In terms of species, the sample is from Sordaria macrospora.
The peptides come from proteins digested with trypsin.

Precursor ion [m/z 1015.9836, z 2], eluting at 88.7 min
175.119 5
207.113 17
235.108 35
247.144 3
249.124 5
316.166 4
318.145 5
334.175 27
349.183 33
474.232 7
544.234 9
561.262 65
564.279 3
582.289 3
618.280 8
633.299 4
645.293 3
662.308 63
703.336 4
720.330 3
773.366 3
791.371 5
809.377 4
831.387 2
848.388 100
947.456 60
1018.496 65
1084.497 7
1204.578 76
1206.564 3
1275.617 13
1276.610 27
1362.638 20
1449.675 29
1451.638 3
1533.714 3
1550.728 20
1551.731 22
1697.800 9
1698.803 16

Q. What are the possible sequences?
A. SFVFTSSAWAVWTPDSSR
Probability correct: 99%
Other contenders: none found

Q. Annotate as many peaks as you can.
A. {"y1": 175.119, "a2": 207.113, "b2": 235.108, "int(FV)": 247.144, "int(FT)": 249.124, "b3-H2O": 316.166, "b3": 334.175, "y3": 349.183, "y5-NH3": 544.234, "y5": 561.262, "b5-H2O": 564.279, "b5": 582.289, "y6": 662.308, "b8-H2O": 809.377, "y7": 848.388, "y8": 947.456, "y9": 1018.496, "y10": 1204.578, "y11": 1275.617, "y12": 1362.638, "y13": 1449.675, "y14": 1550.728, "y14 iso1": 1551.731, "y15": 1697.800, "y15 iso1": 1698.803}

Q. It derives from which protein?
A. NAD-dependent epimerase/dehydratase domain-containing protein (SMACR_06898, A0A8S8ZZ93), residues 146 to 163.

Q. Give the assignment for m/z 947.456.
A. At m/z 947.456 the ion is y8, which denotes the last 8 residues (VWTPDSSR), charge 1+.

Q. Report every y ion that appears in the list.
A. y1, y3, y5, y6, y7, y8, y9, y10, y11, y12, y13, y14 and y15.

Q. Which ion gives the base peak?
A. The peak at m/z 848.388 is the ion y7, which here means the last 7 residues (WTPDSSR), charge 1+.